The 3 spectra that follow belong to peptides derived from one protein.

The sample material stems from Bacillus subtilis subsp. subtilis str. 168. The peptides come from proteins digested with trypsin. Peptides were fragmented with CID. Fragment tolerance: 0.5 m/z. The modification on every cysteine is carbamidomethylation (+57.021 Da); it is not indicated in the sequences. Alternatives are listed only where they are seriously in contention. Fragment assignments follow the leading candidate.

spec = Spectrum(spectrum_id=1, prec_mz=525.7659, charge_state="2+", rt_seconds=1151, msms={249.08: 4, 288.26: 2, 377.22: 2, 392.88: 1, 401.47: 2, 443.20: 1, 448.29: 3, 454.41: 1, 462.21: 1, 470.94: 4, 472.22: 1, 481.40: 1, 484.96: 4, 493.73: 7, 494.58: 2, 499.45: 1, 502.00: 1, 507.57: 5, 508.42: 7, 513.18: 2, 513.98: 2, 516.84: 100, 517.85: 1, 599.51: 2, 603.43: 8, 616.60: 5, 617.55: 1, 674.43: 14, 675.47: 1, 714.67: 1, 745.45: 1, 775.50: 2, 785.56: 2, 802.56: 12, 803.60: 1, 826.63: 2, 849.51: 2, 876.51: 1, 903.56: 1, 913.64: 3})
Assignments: 288.26 is y2 +IR; 401.47 is y3 +I; 603.43 is y5 +SD; 674.43 is y6 +A; 802.56 is y7 +Q; 249.08 is b2 +M[+15.9949]T; 377.22 is b3 +Q; 448.29 is b4 +A; 876.51 is b8; 516.84 is precursor-18^2; 675.47 is y6 13C; 803.60 is y7 13C
Best match: M[+15.9949]TQASDIIR
How sure: 0.99

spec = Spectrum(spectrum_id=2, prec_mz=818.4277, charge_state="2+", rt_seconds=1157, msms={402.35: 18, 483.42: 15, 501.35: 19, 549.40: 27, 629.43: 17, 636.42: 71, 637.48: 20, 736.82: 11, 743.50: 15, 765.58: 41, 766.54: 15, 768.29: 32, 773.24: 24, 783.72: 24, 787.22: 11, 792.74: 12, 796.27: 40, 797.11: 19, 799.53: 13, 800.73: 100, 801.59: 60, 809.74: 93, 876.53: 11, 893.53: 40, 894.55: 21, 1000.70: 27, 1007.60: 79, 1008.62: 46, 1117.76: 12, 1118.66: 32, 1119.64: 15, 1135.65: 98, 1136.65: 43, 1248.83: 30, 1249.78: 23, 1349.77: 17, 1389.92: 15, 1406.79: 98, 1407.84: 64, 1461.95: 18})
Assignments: 402.35 is y3 +LNR; 549.40 is y4 +F; 636.42 is y5 +S; 765.58 is y6 +E; 893.53 is y7 +Q; 1007.60 is y8 +N; 1135.65 is y9 +Q; 1248.83 is y10 +I; 1349.77 is y11 +T; 1406.79 is y12 +G; 768.29 is y13^2 +K; 501.35 is b5; 629.43 is b6 +Q; 743.50 is b7 +N; 1000.70 is b9 +QE; 1461.95 is b13; 876.53 is y7-17; 1118.66 is y9-17; 483.42 is b5-18; 809.74 is precursor-18^2; 637.48 is y5 13C; 766.54 is y6 13C; 894.55 is y7 13C; 1008.62 is y8 13C; 1119.64 is y9-17 13C; 1136.65 is y9 13C; 1249.78 is y10 13C; 1407.84 is y12 13C
Best match: TKGTIQNQESFLNR
How sure: 0.99

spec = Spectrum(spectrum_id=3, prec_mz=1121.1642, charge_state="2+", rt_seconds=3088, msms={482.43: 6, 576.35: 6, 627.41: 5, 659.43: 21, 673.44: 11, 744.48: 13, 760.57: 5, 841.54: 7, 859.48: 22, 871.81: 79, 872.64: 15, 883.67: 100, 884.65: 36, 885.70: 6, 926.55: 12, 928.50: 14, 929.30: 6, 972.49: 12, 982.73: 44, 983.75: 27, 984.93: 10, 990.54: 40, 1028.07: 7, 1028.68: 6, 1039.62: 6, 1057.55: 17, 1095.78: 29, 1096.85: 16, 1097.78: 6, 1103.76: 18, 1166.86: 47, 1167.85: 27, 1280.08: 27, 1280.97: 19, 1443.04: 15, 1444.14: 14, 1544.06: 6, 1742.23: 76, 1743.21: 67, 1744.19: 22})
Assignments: 883.67 is y8; 982.73 is y9 +V; 1095.78 is y10 +I; 1166.86 is y11 +A; 1280.08 is y12 +I; 1443.04 is y13 +Y; 1544.06 is y14 +T; 1742.23 is y16 +PT; 871.81 is y16^2; 928.50 is y17^2 +L; 1028.07 is y19^2 +SL; 482.43 is b5-18; 884.65 is y8 13C; 983.75 is y9 13C; 1096.85 is y10 13C; 1167.85 is y11 13C; 1280.97 is y12 13C; 1444.14 is y13 13C; 1743.21 is y16 13C
Best match: SVSLLPTTYIAIVPKSSIVPR
How sure: 0.99

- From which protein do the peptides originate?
  Lactate utilization protein C (lutC, O32259).

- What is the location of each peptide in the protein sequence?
  TKGTIQNQESFLNR (2-15), SVSLLPTTYIAIVPKSSIVPR (164-184), MTQASDIIR (185-193).

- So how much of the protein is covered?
  44 of 240 amino acid residues (18%).